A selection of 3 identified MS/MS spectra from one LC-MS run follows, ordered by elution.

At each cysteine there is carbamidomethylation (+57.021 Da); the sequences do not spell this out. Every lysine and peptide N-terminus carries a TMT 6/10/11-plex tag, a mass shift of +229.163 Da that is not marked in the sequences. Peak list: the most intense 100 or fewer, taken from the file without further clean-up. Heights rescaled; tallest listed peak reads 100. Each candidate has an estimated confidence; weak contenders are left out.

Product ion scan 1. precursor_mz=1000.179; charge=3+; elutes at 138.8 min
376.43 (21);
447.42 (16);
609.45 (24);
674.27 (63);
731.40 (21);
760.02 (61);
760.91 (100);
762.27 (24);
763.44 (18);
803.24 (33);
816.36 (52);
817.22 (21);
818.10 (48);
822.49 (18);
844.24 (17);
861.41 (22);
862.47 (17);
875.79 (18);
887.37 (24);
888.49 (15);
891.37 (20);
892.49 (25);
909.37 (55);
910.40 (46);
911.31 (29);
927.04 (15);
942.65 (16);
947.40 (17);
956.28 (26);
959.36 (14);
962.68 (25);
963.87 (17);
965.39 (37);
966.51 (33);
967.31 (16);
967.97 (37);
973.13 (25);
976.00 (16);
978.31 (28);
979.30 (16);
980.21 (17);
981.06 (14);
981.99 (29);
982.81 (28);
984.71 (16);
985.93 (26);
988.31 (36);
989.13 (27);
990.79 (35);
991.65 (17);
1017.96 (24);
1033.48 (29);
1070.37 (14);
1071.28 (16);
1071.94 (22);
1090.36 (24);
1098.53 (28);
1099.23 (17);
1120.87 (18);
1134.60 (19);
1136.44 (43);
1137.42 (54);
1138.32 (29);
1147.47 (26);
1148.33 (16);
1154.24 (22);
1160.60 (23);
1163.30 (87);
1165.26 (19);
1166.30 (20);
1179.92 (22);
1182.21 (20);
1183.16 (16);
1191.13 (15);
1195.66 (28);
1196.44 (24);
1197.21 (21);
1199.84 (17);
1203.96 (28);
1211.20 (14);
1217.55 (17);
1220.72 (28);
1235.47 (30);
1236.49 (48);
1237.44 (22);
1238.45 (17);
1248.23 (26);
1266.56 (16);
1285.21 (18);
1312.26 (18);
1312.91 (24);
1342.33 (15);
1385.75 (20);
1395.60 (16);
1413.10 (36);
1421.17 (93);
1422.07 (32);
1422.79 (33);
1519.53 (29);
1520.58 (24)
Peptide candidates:
1. SLEDESQETFGSLEKENLESLR [99%]
Share of listed intensity explained: 20%
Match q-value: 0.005
Organism: Mus musculus
Observed mass: 2997.515 Da
Annotated peaks:
m/z 674.27: b4
m/z 731.40: y6
m/z 818.10: b13-H2O 2+
m/z 891.37: b14 2+
m/z 990.79: y15 2+
m/z 1070.37: b15 2+
m/z 1098.53: y17 2+
m/z 1134.60: b16 2+
m/z 1147.47: b8
m/z 1148.33: b8 isotope
m/z 1163.30: y18 2+
m/z 1217.55: y8
m/z 1220.72: y19 2+
m/z 1248.23: b18 2+
m/z 1285.21: y20 2+
m/z 1312.91: b19 2+
m/z 1395.60: b10
m/z 1413.10: b21 2+

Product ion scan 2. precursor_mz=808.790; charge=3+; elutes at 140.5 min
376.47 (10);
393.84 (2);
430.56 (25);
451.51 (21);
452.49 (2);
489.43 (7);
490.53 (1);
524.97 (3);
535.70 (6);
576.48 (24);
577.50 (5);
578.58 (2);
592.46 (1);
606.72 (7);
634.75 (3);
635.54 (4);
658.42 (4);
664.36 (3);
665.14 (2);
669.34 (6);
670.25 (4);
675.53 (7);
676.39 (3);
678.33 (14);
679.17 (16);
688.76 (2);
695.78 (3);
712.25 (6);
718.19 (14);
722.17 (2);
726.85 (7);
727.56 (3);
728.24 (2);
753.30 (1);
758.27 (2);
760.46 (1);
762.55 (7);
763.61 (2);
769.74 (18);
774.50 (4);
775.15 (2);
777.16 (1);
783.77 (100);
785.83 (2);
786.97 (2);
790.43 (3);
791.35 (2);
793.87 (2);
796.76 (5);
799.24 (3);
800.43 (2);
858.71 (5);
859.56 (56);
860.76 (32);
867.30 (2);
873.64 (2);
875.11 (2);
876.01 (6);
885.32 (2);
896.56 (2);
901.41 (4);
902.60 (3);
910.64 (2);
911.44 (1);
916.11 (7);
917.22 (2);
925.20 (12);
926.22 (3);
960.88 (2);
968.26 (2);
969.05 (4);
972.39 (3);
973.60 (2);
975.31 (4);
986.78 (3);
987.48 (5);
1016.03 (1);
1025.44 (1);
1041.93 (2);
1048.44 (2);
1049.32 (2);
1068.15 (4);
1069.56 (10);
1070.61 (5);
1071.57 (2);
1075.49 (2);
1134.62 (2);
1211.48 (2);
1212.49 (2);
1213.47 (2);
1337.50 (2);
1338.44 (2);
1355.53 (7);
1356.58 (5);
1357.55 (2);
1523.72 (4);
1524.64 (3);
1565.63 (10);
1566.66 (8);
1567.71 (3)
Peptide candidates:
1. RASLEDFYGSPIPSVSLK [99%]
Share of listed intensity explained: 57%
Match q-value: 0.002
Organism: Mus musculus
Observed mass: 2423.348 Da
Annotated peaks:
m/z 376.47: y1
m/z 393.84: b5 2+
m/z 430.56: y6 2+
m/z 451.51: b6 2+
m/z 489.43: y2
m/z 490.53: y2 isotope
m/z 524.97: b7 2+
m/z 576.48: y3
m/z 577.50: y3 isotope
m/z 675.53: y4
m/z 676.39: y4 isotope
m/z 678.33: b10 2+
m/z 718.19: b11-H2O 2+
m/z 726.85: b11 2+
m/z 783.77: b12 2+
m/z 859.56: y6
m/z 860.76: y6 isotope
m/z 925.20: b15 2+
m/z 1069.56: y8
m/z 1070.61: y8 isotope

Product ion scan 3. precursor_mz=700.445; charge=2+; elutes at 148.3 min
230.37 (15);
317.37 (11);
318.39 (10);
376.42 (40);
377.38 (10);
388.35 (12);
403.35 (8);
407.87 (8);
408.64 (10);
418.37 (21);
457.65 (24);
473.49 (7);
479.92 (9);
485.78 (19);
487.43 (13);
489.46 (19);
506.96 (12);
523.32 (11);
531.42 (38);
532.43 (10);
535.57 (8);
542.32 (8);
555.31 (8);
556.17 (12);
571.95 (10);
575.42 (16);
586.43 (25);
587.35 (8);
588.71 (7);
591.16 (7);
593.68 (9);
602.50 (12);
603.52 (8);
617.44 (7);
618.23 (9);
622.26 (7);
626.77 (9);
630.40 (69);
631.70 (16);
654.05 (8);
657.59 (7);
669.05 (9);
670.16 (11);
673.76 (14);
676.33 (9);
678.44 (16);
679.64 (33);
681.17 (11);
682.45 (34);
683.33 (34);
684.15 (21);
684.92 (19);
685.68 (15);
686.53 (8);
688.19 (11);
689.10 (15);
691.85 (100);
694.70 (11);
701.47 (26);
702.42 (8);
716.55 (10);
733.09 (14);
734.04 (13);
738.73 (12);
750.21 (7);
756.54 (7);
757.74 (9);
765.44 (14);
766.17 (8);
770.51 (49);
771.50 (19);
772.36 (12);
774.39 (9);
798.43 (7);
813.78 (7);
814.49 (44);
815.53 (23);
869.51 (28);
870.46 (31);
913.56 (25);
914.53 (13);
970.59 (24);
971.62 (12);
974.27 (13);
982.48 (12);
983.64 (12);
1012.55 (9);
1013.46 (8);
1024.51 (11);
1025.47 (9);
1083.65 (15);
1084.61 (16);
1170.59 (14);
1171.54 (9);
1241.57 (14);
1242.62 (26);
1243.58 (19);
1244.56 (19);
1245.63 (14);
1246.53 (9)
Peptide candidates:
1. STLVAIVVGVGR [99%]
Share of listed intensity explained: 35%
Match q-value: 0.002
Organism: Mus musculus
Observed mass: 1398.875 Da
Annotated peaks:
m/z 388.35: y4
m/z 418.37: b2
m/z 487.43: y5
m/z 531.42: b3
m/z 532.43: b3 isotope
m/z 542.32: y11 2+
m/z 586.43: y6
m/z 587.35: y6 isotope
m/z 602.50: a4
m/z 630.40: b4
m/z 682.45: y7-NH3
m/z 691.85: p-H2O 2+
m/z 770.51: y8
m/z 771.50: y8 isotope
m/z 814.49: b6
m/z 815.53: b6 isotope
m/z 869.51: y9
m/z 913.56: b7
m/z 914.53: b7 isotope
m/z 1083.65: y11

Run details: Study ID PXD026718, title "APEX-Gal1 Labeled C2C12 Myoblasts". Sampled organism(s): Mus musculus. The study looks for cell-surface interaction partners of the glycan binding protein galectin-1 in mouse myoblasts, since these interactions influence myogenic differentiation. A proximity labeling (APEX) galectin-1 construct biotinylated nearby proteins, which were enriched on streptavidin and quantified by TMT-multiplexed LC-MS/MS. Experimental condition: strain: C2C12; material: myoblast cells; treatment: APEX-galectin-1 proximity labeling; extract: streptavidin enrichment of biotinylated proteins. Protein digestion was performed with trypsin. The fragmentation method was CID, and the measurements were made on Orbitrap Fusion. Expect fragment mass errors of up to 0.5 m/z.